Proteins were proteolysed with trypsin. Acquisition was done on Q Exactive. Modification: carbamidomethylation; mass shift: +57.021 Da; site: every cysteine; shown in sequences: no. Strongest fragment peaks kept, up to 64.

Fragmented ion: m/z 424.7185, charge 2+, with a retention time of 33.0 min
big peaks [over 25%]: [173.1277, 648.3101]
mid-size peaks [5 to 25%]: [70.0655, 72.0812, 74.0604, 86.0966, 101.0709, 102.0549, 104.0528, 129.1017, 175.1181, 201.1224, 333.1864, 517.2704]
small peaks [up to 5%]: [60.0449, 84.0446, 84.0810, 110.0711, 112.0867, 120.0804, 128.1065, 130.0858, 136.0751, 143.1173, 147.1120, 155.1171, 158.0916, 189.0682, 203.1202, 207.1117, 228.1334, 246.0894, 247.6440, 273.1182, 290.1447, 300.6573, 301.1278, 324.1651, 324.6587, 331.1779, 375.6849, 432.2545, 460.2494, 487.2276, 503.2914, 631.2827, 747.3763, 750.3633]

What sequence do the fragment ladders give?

The precursor ion at m/z 424.7185 carries charge 2+, so its neutral mass is 847.422 Da.

From the C-terminus, the y series, with water plus one proton (19.018) as its origin:
y1 175.1181: +156.1003 = R
y2 290.1447: +115.0266 = D
y4 460.2494: +170.1047 = a mass that would fit A + V, or G + L/I
y5 517.2704: +57.0210 = G
y6 648.3101: +131.0397 = M
y7 747.3763: +99.0662 = V
From the final y ion to the whole peptide (MH+): 101.05 = T

Combined: TVMG<gap 170.1047>DR. These steps give only the mass of each gap.

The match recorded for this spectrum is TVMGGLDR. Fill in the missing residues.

170.1047: GL, 170.106 by calculation
Total: 847.422 Da calculated, 847.422 Da from the precursor.

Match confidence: 0.99
Peak assignments: 72.0812 -> immonium V | 74.0604 -> a1 | 86.0966 -> immonium L/I | 104.0528 -> immonium M | 112.0867 -> immonium R-NH3 | 158.0916 -> y1-NH3 | 173.1277 -> a2 | 175.1181 -> y1 | 189.0682 -> internal-MG | 201.1224 -> b2 | 228.1334 -> internal-GGL | 246.0894 -> internal-MGG | 273.1182 -> y2-NH3 | 290.1447 -> y2 | 324.6587 -> y6^2 | 460.2494 -> y4 | 517.2704 -> y5 | 631.2827 -> y6-NH3 | 648.3101 -> y6 | 747.3763 -> y7